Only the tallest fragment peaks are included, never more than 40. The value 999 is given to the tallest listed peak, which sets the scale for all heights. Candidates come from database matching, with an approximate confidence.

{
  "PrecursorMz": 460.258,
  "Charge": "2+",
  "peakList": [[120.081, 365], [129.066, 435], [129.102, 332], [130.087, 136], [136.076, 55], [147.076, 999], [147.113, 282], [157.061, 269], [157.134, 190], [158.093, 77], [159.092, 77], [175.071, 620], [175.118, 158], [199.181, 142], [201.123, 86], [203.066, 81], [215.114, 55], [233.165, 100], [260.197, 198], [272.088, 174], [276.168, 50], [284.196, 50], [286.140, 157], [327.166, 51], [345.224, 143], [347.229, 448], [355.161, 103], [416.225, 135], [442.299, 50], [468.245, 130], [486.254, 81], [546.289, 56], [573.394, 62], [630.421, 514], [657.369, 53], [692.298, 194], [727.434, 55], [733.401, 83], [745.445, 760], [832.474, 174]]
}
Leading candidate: SSDGLLSLK
Probability correct: 99%
Next best: none found
Modifications: none; Intensity explained: 67%; Bonds covered: 7 of 8; Taxon: Brachypodium distachyon; Neutral mass: 918.501 Da
Ions assigned: y(1)-18 129.10; y(1)-17 130.09; a(2) 147.08; y(1) 147.11; b(2)-18 157.06; b(2) 175.07; internal LS 201.12; internal SD 203.07; y(2) 260.20; b(3)-18 272.09; internal GLL 284.20; internal DGL 286.14; y(3) 347.23; y(4)-18 442.30; y(5) 573.39; y(6) 630.42; y(7)-18 727.43; y(7) 745.45; y(8) 832.47

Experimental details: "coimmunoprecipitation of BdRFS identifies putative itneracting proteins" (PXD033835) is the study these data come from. Sample species: Brachypodium distachyon. Co-IP eluates run briefly on 12.5% SDS-PAGE, excised as single band, reduced, alkylated, in-gel trypsin digested; nanoLC on C18 PepMap 25 cm, 30 min gradient; Q Exactive HF-X top-15 DDA with HCD. The sample: material: leaf; health: healthy; extract: co-immunoprecipitation eluate, in-gel trypsin digest. Peptides were produced with trypsin as the protease. The software merged each recognised isotope cluster into one peak at charge 1.